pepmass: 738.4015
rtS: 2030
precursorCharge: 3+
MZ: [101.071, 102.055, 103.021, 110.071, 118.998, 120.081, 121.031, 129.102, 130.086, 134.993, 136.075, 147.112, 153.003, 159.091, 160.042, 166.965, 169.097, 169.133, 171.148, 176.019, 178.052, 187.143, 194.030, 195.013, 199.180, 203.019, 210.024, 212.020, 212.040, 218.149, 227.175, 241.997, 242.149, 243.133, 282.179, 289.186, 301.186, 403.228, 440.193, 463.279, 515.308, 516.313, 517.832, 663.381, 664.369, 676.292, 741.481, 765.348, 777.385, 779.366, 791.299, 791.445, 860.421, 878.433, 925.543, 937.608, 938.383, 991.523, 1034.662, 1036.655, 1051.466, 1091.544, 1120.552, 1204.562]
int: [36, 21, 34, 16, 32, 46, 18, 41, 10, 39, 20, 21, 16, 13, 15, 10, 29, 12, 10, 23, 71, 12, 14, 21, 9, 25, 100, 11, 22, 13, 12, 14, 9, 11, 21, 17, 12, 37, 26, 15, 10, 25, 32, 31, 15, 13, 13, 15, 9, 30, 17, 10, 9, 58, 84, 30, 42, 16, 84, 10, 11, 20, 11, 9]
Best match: TCEKDVDFIQPPVLLTLGPK, 0.90
Theoretical neutral mass: 2212.1813 Da | Protein match: Progranulin (Grn, P28798) | Location: 492-511 | Residues whose order the peaks leave open: T1-V6, D7-F8, P12-V13, T16-L17, G18-P19
Fragment matches:
147.112  y1
301.186  y3
515.308  y5
741.481  y7
937.608  y9
1034.662  y10
517.832  y10++
676.292  b6
938.383  b8
1051.466  b9
129.102  y1-H2O
130.086  y1-NH3
101.071  immonium Q
102.055  immonium E
120.081  immonium F

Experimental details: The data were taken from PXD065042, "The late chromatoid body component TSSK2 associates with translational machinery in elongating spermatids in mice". Taxonomy: Mus musculus. The sample: strain: C57BL/6; material: testis lysate; treatment: anti-TSSK2 immunoprecipitation; extract: co-immunoprecipitation on Protein G beads. Peptides were produced with trypsin as the protease. Setup: Q Exactive HF, HCD.